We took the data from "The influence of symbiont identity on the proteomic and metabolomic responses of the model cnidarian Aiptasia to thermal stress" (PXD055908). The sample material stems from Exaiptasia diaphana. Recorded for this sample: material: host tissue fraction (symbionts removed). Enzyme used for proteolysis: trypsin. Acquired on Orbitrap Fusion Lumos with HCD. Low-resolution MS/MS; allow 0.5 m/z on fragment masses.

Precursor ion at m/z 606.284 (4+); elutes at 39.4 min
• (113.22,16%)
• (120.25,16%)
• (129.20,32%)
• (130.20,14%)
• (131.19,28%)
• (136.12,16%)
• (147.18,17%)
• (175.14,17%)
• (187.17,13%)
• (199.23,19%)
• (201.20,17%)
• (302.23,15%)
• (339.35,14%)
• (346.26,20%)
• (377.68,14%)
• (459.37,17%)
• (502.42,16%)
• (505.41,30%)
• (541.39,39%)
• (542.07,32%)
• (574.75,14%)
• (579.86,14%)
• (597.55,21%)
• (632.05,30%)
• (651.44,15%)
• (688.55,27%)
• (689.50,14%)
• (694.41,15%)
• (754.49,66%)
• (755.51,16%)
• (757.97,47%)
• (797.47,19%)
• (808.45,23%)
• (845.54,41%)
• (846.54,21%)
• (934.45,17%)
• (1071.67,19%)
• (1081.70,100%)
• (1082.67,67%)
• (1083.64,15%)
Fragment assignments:
m/z 147.18: y1
m/z 574.75: y10++
m/z 632.05: y11++
m/z 688.55: y12++
m/z 505.41: b4
m/z 339.35: b6++
m/z 934.45: b8
m/z 1081.70: b19++
m/z 129.20: y1-H2O
m/z 120.25: imm F
m/z 136.12: imm Y
Peptide: KFNDDGQELIDGNHYASEEIK - high, 90%
Modifications: none
Molecular formula: C104H156N28O39
Monoisotopic mass: 2421.1084 Da
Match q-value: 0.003
Organism: Exaiptasia diaphana
Observed mass: 2421.107 Da
Order not fixed by the main ion series: K1-D4, D5-G6, Q7-E8, G12-E19